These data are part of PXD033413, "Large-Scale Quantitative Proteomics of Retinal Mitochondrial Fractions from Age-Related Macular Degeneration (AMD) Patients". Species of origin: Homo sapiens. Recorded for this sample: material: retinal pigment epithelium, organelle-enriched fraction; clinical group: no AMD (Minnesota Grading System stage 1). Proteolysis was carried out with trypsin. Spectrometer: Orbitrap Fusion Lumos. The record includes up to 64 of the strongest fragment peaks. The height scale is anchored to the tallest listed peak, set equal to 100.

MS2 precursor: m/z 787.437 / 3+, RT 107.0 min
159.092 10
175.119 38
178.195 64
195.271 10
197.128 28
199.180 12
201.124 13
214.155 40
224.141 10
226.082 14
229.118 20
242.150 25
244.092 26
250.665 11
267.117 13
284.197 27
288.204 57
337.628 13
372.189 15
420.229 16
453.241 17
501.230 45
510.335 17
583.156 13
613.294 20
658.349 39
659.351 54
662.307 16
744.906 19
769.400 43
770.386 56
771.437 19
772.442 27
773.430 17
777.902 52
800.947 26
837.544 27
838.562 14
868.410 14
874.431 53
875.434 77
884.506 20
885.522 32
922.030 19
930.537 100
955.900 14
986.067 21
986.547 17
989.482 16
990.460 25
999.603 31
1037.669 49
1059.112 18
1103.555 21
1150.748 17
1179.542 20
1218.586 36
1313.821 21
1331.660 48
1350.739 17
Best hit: DQKEPPSHQYLSLTLLHLLK (90%)
Modified residues: none | Molecular formula: C108H174N28O31 | Backbone bonds with an ion: 8 of 19 | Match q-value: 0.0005 | Source protein: Ubiquitin carboxyl-terminal hydrolase 30 (USP30, Q70CQ3) | Position in protein: 106-125 | Protein's organism: Homo sapiens | Observed mass: 2359.289 Da | Residues the ladder does not order: D1-Q2, P5-Q9, S12-L13, T14-L16, H17-K20
Peak assignments: y16(2+) 930.537; y9 1037.669; b4 501.230; y7 837.544; b2 244.092; y17-18(2+) 986.067; y11 1313.821; y16-17(2+) 922.030; y18(2+) 1059.112; y4 510.335; y10 1150.748; y17-17(2+) 986.547; b3 372.189; b2-18 226.082